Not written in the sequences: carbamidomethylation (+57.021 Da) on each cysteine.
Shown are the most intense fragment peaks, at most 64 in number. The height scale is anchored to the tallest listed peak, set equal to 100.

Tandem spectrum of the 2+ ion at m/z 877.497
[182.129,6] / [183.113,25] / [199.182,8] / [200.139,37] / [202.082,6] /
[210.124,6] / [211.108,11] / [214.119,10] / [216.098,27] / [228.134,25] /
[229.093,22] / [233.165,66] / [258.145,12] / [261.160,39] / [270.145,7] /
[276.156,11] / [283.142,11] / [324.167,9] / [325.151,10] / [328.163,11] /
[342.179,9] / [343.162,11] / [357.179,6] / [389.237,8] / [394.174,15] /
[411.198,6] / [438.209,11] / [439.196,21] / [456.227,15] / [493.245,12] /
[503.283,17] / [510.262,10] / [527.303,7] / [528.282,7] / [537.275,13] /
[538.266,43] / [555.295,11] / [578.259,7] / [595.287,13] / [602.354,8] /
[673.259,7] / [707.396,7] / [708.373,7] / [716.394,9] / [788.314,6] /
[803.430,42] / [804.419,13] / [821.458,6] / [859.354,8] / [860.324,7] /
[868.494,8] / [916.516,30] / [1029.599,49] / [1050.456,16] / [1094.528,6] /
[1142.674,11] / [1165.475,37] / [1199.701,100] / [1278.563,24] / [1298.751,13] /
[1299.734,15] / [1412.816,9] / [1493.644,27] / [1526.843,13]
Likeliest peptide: QVNNVGILISNVNLEK
Chance of being right: 0.99
Not ruled out: none in contention
Modified residues: none
Share of listed intensity explained: 60%
Bonds covered: 13 of 15
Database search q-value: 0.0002
Measured neutral mass: 1752.979 Da
Stretches of unproven order: Q1-V2, E15-K16
Peak annotations: 1199.701 -> y11 | 1029.599 -> y9 | 538.266 -> b5-NH3 | 803.430 -> y7 | 200.139 -> a2 | 916.516 -> y8 | 228.134 -> b2 | 229.093 -> int. NN | 439.196 -> b4-NH3 | 503.283 -> y4 | 456.227 -> b4 | 1526.843 -> y14 | 537.275 -> b5-H2O | 595.287 -> b6-NH3 | 1298.751 -> y12 | 258.145 -> y2-H2O | 1142.674 -> y10 | 276.156 -> y2 | 328.163 -> int. VNN | 555.295 -> b5 | 211.108 -> b2-NH3 | 438.209 -> b4-H2O | 214.119 -> int. VN | 325.151 -> b3-NH3 | 342.179 -> b3 | 716.394 -> y6 | 324.167 -> b3-H2O | 1412.816 -> y13 | 389.237 -> y3 | 602.354 -> y5 | 868.494 -> precursor-H2O(2+) | 708.373 -> b7-NH3 | 707.396 -> b7-H2O | 210.124 -> b2-H2O | 202.082 -> int. SN | 821.458 -> b8-NH3 | 357.179 -> int. NLE

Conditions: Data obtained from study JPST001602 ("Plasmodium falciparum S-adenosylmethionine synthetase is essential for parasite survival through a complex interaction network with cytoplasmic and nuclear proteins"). The study characterises S-adenosylmethionine synthetase (PfSAMS) of Plasmodium falciparum with a conditional knockdown and proximity-dependent biotin identification (BioID). Parasite lines expressing PfSAMS fused to GFP-BirA were biotin-labelled, and biotinylated proteins from schizonts or gametocytes were enriched on streptavidin and compared with controls to define the PfSAMS interaction network. Sample details: organism: Plasmodium falciparum; strain: NF54; extract: streptavidin pull-down of biotinylated proteins; method: nanoLC-MS/MS Orbitrap Exploris 480 DDA positive mode. The digest was prepared with trypsin. The technique used to fragment the peptides was HCD.